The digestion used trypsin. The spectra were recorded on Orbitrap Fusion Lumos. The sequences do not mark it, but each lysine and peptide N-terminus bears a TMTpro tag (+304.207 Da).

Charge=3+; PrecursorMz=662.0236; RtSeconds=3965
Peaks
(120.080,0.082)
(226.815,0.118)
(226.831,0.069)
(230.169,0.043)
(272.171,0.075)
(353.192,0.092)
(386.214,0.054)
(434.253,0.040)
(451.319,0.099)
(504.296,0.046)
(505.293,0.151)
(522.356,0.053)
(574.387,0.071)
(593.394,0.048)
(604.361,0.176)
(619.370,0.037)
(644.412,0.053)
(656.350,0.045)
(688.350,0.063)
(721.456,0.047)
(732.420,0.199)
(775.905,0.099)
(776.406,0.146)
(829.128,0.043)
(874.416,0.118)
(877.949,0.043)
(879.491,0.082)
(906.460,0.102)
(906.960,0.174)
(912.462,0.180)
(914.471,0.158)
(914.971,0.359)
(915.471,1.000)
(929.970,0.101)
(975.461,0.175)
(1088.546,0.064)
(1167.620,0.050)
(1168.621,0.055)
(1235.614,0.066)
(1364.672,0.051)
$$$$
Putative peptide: EAVQFLTGEYRNPR
Estimated probability: 99%
Formula: C82[13C]7H139N23[15N]2O26
Theoretical neutral mass: 1983.0499 Da
Mass error: -0.4 ppm
Explained intensity: 37%
Bonds covered: 8 of 13
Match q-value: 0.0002
Precursor neutral mass: 1983.049 Da
Order taken from the database: L6-E9, Y10-R11, P13-R14
Fragment annotation: b4 = 732.42, b3 = 604.36, y8-NH3 = 975.46, b2 = 505.29, y13++ iso1 = 776.41, y7-NH3 = 874.42, y13++ = 775.91, y5++ = 353.19, b5 = 879.49, immonium F = 120.08, y2 = 272.17, y10-NH3 = 1235.61, y9-NH3 = 1088.55, y5-NH3 = 688.35, y3 = 386.21, precursor-NH3+++ = 656.35, b1 = 434.25